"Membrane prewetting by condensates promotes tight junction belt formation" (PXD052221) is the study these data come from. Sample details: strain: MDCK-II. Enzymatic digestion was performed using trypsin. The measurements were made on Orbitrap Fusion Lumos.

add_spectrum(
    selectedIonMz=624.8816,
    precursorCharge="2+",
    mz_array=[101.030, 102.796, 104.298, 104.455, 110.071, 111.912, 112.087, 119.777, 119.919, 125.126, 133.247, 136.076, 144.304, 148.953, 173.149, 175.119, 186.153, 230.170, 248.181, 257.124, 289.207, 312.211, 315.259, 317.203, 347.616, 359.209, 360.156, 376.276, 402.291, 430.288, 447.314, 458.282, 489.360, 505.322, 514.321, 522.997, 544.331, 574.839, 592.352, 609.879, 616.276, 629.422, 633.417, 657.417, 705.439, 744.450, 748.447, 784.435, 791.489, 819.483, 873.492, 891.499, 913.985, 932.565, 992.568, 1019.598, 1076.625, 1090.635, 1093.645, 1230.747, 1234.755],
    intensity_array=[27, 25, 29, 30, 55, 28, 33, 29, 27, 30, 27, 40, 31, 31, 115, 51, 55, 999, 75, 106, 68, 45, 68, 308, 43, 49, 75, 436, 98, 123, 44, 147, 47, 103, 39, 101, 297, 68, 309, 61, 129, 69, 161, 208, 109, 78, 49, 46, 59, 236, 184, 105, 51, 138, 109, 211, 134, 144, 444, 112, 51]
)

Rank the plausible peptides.
1) (tmt)-SLNLSEK(tmt) (0.99)

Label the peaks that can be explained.
230.170 cleaved tag | 289.207 a1 | 317.203 b1 | 376.276 y1 | 402.291 a2 | 430.288 b2 | 505.322 y2 | 544.331 b3 | 592.352 y3 | 629.422 a4 | 657.417 b4 | 705.439 y4 | 744.450 b5 | 819.483 y5 | 873.492 b6 | 932.565 y6

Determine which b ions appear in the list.
b1, b2, b3, b4, b5 and b6.